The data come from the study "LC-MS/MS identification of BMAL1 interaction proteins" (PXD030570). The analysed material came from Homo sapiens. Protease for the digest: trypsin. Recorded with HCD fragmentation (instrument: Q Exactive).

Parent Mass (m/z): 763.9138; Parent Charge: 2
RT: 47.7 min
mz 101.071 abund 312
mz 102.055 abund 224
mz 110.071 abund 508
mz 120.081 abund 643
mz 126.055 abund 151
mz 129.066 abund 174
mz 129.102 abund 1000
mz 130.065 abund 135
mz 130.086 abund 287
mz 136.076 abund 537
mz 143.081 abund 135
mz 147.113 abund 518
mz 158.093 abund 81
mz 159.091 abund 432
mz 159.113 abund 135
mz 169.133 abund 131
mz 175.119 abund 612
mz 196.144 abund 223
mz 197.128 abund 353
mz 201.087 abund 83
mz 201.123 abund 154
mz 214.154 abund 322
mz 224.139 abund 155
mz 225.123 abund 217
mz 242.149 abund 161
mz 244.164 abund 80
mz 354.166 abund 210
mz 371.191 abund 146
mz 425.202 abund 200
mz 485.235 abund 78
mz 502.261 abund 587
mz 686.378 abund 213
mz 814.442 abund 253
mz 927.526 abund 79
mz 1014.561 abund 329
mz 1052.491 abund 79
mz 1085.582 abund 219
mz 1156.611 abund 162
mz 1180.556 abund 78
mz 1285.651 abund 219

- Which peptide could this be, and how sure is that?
  - QLEAASLQAIPTER (prob. 0.99)

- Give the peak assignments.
  175.119: y1
502.261: y4
1014.561: y9
214.154: a2
101.071: a1
814.442: y7
102.055: imm(E)
1085.582: y10
1285.651: y12
225.123: b2-NH3
686.378: y6
354.166: b3-NH3
425.202: b4-NH3
1156.611: y11
242.149: b2
224.139: b2-H2O
201.123: internal-SL
371.191: b3
143.081: internal-AA
201.087: internal-EA
158.093: y1-NH3
927.526: y8
485.235: y4-NH3

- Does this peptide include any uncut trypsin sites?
  It has none.

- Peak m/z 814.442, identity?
  The ion at m/z 814.442 is y7, corresponding to the last 7 residues (QAIPTER), charge 1+.

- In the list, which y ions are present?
  y1, y4, y6, y7, y8, y9, y10, y11 and y12.

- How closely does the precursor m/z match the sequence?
  Computed m/z 763.9123, giving +2.0 ppm error.